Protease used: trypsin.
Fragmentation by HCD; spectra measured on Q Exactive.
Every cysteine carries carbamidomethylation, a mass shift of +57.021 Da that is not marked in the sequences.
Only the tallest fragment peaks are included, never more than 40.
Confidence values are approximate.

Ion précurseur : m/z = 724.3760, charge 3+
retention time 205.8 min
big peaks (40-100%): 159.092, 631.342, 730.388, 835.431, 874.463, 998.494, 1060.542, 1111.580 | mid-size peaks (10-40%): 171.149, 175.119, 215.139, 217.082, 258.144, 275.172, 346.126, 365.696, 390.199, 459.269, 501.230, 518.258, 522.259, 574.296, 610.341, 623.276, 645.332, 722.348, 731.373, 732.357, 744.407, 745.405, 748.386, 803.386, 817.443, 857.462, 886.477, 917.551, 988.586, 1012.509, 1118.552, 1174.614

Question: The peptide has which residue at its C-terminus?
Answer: Lysine [K].

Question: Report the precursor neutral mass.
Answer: It comes to 2170.106 Da, via (m/z − 1.00728) × 3.

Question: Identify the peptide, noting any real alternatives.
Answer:
  VVDGDHVLYLWGSVLQDQK, 0.99

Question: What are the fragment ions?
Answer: 275.172: y2 | 390.199: y3 | 518.258: y4 | 631.342: y5 | 817.443: y7 | 874.463: y8 | 1060.542: y9 | 623.276: b6 | 722.348: b7 | 835.431: b8 | 998.494: b9 | 1111.580: b10 | 258.144: y2-NH3 | 501.230: y4-NH3 | 522.259: y9-NH3++ | 171.149: a2 | 159.092: W immonium

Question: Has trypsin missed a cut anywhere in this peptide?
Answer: The peptide contains none.

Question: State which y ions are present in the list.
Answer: y2, y3, y4, y5, y7, y8 and y9.

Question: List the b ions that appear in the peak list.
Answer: b6, b7, b8, b9 and b10.